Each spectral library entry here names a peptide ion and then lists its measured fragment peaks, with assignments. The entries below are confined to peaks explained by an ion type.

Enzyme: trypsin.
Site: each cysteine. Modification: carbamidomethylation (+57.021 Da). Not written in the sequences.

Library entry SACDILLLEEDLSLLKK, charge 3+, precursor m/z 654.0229
86.094 38 immonium L/I
102.054 15 immonium E
133.040 15 immonium C(cam)
275.205 26 y(2)
319.101 15 b(3)
342.199 15 internal DIL
389.146 83 internal CDI
547.208 15 b(5)
588.405 21 y(5)
660.313 23 b(6)
701.498 16 y(6)
707.429 21 y(12)^2+
901.507 50 y(15)^2+
945.545 32 y(8)
1056.576 15 y(9)-H2O
1074.586 20 y(9)
1187.719 100 y(10)
Probability correct: 99%

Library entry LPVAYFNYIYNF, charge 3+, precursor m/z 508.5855
86.095 25 immonium L/I
87.055 14 immonium N
136.071 100 immonium Y
166.081 27 y(1)
262.111 16 y(2)-H2O
268.163 30 internal PVA
280.122 11 y(2)
310.204 14 b(3)
353.247 16 a(4)
381.245 61 b(4)
391.194 30 internal NYI
425.171 14 y(3)-H2O
426.156 16 y(3)-NH3
431.226 51 internal PVAY
544.304 91 b(5)
556.267 14 y(4)
691.385 14 b(6)
788.391 14 b(7)-NH3
789.402 14 b(7)-NH3 iso1
805.408 19 b(7)
951.478 33 b(8)-NH3
968.493 63 b(8)
969.482 14 b(8) iso1
1064.559 36 b(9)-NH3
1081.546 14 b(9)
Probability correct: 99%